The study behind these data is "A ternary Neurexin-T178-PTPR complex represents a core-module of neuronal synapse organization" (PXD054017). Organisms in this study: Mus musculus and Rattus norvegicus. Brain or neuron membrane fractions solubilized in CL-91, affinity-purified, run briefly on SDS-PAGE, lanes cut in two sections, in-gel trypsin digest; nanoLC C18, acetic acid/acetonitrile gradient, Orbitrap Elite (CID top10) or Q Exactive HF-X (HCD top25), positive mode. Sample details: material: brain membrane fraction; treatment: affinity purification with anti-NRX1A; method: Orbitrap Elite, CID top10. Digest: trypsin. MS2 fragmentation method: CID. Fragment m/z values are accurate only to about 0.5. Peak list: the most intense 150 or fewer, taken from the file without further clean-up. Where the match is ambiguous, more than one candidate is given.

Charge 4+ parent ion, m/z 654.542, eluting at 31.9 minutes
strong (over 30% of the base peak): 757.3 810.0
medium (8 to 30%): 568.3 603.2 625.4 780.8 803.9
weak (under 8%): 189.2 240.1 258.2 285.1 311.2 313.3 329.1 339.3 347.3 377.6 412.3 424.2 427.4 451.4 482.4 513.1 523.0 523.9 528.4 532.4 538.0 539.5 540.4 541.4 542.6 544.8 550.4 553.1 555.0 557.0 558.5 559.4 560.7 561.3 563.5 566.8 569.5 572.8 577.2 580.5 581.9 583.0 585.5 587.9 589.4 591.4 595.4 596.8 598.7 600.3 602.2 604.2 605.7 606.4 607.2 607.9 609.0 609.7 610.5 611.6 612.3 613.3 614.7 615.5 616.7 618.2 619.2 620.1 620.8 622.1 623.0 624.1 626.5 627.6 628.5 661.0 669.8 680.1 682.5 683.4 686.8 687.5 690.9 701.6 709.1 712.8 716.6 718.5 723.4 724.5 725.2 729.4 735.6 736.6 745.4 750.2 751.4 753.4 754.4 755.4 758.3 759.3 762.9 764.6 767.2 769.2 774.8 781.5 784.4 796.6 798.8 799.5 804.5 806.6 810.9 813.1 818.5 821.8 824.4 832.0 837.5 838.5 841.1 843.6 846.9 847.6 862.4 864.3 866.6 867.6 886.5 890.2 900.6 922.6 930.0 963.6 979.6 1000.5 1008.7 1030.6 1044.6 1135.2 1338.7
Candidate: STSAPLTDSEKSDDHGSFPEDHAGK
Certainty: very strong
Modifications: none; Molecular formula: C108H163N31O45; Intensity explained: 55%; Backbone bonds with an ion: 6 of 24; Protein match: Rho GTPase-activating protein 32 (Arhgap32, Q811P8); Residues the ladder does not order: S1-T2, P5-S12, H15-F18, P19-K25
Matched peaks:
ion	m/z
y7	753.4
y11^2	591.4
y21^3	757.3
y22^3	780.8
y23^3	810.0
b12^2	603.2
y23-H2O^3	803.9
y7 isotope	754.4